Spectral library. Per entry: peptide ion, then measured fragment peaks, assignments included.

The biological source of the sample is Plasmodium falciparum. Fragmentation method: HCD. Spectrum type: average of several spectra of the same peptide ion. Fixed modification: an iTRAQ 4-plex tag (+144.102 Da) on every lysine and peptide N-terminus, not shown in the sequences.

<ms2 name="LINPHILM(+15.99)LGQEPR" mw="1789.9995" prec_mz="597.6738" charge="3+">
<mass_to_charge>110.071 136.076 145.109 175.119 207.124 230.198 235.119 255.145 258.193 272.172 291.216 301.200 337.708 346.223 360.220 371.277 388.268 402.765 404.299 414.283 416.762 457.326 473.304 485.321 501.318 514.823 546.821 576.340 582.375 586.294 614.402 691.441 699.378 720.438 782.416 825.003 846.412 895.500 959.498 1008.584</mass_to_charge>
<i>0.29 0.37 0.29 0.25 0.22 0.08 0.12 0.09 0.18 0.46 0.50 0.07 0.26 1.00 0.50 0.13 0.18 0.08 0.14 0.08 0.21 0.09 0.11 1.00 0.12 0.11 0.16 0.18 0.47 0.43 0.12 0.11 0.34 0.11 0.32 0.07 0.16 0.54 0.18 0.14</i>
<assignment>"immonium H" "" "whole tag" "y1" "internal PH-CO" "a1" "internal PH" "y2-NH3" "b1" "y2" "" "" "" "" "b5^2" "b2" "" "" "" "" "b6^2" "a3" "b7^2" "b3" "" "" "b8^2" "parent-CH4SO^3" "b4" "y5" "" "" "y6" "" "y7-CH4SO" "" "y7" "y8-CH4SO" "y8" "y9-CH4SO"</assignment>
</ms2>
Reliability: confident

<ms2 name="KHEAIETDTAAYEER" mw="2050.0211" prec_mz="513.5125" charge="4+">
<mass_to_charge>110.071 136.076 175.108 175.119 207.113 291.215 304.162 322.177 342.208 348.237 376.726 377.727 406.871 409.203 411.599 420.272 423.200 433.204 434.269 438.284 439.212 461.322 467.256 481.254 487.721 488.747 498.791 508.254 540.309 545.270 549.316 596.268 606.828 609.804 648.347 667.306 695.386 708.334 738.342 754.446</mass_to_charge>
<i>0.21 0.45 0.20 0.29 0.14 0.26 0.45 0.14 0.24 0.27 0.14 0.72 0.17 0.39 0.27 0.19 0.25 0.48 0.41 0.24 0.56 0.21 0.27 0.16 0.19 0.15 0.65 0.23 0.23 0.32 0.30 0.83 0.66 0.24 0.50 1.00 0.22 0.35 0.26 0.13</i>
<assignment>"immonium H" "immonium Y" "" "y1" "" "" "y2" "" "b3^2" "" "" "b4^2" "" "" "" "" "" "y3" "b5^2" "" "" "" "" "" "" "" "b6^2" "" "b7-H2O^2" "" "b7^2" "y4" "b8^2" "" "b9-H2O^2" "y5" "" "" "y6" "b4"</assignment>
</ms2>
Reliability: confident

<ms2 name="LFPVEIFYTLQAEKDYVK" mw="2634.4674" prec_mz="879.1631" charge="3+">
<mass_to_charge>110.071 129.103 136.076 145.109 145.114 169.134 173.129 173.516 175.108 175.120 184.074 197.129 201.124 215.140 229.119 230.199 243.133 258.194 291.216 326.171 326.209 390.286 404.301 405.263 439.256 540.795 553.347 586.326 600.334 731.429 823.457 843.511 896.996 940.576 1018.057 1069.617 1116.118 1140.654 1189.648 1246.692</mass_to_charge>
<i>0.39 0.16 0.64 0.44 0.34 0.33 0.17 0.38 0.16 0.17 0.19 0.32 0.26 0.29 0.18 0.26 0.21 0.49 1.00 0.74 0.17 0.23 0.16 0.30 0.28 0.35 0.40 0.20 0.19 0.17 0.21 0.29 0.19 0.18 0.20 0.17 0.69 0.24 0.19 0.17</i>
<assignment>"" "" "immonium Y" "whole tag" "" "internal PV-CO" "" "" "" "" "" "internal PV" "internal VE-CO" "internal TL" "internal VE" "a1" "internal EI" "b1" "y1" "internal PVE" "" "y2" "" "b2" "internal PVEI" "" "y3" "internal PVEIF" "" "" "y11^2" "b6" "y12^2" "y5" "y14^2" "y6" "y16^2" "y7" "y17^2" ""</assignment>
</ms2>
Reliability: confident